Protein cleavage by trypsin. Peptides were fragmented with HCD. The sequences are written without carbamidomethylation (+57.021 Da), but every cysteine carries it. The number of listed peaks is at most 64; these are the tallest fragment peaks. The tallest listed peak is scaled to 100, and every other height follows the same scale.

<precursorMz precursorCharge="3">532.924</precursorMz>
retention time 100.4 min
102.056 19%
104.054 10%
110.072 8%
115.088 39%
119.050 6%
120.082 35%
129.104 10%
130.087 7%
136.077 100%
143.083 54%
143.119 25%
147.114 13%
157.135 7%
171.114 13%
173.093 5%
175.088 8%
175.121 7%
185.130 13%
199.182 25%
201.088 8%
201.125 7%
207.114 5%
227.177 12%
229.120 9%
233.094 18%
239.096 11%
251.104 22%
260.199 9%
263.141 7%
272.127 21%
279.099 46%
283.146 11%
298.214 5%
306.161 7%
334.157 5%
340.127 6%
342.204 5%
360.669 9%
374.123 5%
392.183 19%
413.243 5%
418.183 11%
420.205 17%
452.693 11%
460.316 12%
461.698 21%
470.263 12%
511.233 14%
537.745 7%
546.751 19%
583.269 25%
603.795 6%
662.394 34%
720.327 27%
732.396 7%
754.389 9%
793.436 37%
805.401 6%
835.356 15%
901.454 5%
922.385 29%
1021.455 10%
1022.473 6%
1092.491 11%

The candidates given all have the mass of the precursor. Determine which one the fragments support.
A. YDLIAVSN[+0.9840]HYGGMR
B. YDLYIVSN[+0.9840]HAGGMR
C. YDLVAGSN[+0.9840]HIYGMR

Option A, YDLIAVSN[+0.9840]HYGGMR. Tally of matched b and y ions: 16 for A, 5 for B and 4 for C.

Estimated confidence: confident, 99%
Peak labels: 175.12 (y1+); 306.16 (y2+); 420.21 (y4+); 583.27 (y5+); 720.33 (y6+); 360.67 (y6++); 835.36 (y7+); 418.18 (y7++); 922.39 (y8+); 461.70 (y8++); 1021.46 (y9+); 511.23 (y9++); 1092.49 (y10+); 546.75 (y10++); 279.10 (b2+); 392.18 (b3+); 452.69 (y8-H2O++); 537.75 (y10-H2O++); 251.10 (a2+); 143.12 (internal AV-CO); 157.14 (internal IA-CO); 171.11 (internal AV); 185.13 (internal IA); 199.18 (internal LI-CO); 201.13 (internal DL-CO); 227.18 (internal LI); 229.12 (internal DL); 298.21 (internal LIA); 340.13 (internal SN[+0.9840]H); 342.20 (internal DLI); 413.24 (internal DLIA); 104.05 (imm(M)); 110.07 (imm(H)); 136.08 (imm(Y))